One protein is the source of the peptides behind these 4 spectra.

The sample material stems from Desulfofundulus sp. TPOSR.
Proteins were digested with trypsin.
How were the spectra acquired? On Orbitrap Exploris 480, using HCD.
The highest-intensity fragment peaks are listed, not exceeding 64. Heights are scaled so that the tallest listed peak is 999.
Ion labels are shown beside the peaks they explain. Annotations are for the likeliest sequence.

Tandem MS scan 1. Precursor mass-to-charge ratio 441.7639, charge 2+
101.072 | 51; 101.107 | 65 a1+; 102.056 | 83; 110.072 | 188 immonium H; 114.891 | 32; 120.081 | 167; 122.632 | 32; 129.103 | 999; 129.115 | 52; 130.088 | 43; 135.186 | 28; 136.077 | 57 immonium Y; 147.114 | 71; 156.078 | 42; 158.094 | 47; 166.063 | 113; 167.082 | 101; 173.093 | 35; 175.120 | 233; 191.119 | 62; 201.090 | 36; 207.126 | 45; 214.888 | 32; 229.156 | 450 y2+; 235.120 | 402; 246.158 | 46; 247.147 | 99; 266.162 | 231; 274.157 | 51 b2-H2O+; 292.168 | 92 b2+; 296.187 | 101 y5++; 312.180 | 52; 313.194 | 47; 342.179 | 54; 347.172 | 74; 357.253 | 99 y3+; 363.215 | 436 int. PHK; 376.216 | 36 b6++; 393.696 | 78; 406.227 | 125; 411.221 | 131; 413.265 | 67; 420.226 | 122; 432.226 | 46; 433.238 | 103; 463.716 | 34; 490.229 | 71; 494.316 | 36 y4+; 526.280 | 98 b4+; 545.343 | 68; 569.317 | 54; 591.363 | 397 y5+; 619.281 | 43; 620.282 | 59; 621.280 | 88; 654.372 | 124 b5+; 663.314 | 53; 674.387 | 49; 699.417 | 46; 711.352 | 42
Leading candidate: KYPHKPI [confident]

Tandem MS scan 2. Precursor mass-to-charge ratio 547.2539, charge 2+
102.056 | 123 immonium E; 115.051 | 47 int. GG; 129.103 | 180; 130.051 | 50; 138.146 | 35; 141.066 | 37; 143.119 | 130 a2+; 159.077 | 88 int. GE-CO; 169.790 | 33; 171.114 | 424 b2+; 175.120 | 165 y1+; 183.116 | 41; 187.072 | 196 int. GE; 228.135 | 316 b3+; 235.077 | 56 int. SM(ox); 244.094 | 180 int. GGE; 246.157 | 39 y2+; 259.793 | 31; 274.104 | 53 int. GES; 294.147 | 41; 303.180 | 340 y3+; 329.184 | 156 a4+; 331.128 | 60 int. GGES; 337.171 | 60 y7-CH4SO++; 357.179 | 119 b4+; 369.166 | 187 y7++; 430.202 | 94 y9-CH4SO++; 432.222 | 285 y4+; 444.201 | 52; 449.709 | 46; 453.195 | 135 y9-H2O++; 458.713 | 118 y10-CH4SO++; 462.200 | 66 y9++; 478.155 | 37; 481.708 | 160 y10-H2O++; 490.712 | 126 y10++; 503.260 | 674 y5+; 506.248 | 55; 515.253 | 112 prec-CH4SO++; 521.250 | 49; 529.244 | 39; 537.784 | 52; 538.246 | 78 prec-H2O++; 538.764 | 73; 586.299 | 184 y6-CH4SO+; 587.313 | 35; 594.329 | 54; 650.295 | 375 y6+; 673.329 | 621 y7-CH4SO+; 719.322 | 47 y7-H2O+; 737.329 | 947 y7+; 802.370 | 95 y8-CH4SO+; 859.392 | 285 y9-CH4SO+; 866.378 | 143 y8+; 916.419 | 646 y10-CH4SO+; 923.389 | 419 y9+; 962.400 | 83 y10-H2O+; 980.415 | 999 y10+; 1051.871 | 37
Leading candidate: LGGESM(ox)AEGAR [confident]

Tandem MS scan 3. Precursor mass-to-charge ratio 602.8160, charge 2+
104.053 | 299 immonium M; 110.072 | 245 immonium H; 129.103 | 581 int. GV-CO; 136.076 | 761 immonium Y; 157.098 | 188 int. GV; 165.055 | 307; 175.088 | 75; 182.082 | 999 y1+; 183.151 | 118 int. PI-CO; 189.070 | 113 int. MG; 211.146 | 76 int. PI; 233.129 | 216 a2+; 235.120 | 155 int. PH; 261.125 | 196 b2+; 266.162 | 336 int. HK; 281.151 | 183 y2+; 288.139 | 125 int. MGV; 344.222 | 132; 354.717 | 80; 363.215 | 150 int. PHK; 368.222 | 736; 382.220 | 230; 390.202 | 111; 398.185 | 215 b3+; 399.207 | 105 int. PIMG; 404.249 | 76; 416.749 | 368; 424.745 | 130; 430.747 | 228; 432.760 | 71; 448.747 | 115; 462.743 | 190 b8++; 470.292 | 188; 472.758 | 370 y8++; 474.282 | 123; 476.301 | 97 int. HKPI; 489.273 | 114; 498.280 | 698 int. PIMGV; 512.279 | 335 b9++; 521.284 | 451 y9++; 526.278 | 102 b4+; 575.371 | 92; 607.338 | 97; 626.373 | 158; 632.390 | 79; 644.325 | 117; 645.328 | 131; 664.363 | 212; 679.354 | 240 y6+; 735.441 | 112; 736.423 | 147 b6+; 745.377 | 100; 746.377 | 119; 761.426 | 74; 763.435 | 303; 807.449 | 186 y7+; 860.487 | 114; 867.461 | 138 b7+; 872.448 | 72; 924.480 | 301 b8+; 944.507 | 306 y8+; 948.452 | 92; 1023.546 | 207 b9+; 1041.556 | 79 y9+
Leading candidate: YPHKPIMGVY [confident]

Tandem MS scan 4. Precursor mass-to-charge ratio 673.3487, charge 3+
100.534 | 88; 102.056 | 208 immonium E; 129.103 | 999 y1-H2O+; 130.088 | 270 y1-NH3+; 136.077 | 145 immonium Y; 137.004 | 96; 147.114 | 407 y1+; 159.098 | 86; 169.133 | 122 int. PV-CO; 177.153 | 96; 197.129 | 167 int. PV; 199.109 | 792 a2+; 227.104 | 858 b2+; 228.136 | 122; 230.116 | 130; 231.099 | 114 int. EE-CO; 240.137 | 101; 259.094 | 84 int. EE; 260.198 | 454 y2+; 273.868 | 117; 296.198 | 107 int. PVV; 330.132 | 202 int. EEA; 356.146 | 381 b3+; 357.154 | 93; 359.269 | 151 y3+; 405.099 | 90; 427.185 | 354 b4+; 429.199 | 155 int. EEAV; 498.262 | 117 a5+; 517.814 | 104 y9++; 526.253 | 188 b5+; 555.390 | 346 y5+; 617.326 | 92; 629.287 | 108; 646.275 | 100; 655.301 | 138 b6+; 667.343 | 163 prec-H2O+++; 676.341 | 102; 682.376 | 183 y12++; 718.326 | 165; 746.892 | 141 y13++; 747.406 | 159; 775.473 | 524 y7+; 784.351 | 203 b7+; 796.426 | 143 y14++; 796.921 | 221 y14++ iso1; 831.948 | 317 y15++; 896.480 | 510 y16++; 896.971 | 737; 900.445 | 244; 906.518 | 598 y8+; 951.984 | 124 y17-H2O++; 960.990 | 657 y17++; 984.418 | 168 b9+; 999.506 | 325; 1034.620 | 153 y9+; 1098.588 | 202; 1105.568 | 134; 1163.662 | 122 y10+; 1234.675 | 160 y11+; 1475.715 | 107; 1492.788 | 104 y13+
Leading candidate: PEEAVEEAEKMGYPVVLK [confident]

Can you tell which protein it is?
Acetyltransferase (SAMN02745219_01243, A0A1M6ELP2, Desulfofundulus thermosubterraneus).

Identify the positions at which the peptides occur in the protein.
KYPHKPI (373-379), YPHKPIMGVY (374-383), LGGESMAEGAR (384-394), PEEAVEEAEKMGYPVVLK (483-500).

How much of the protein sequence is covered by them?
Residues covered: 40; residues in the protein: 671; coverage: 6%.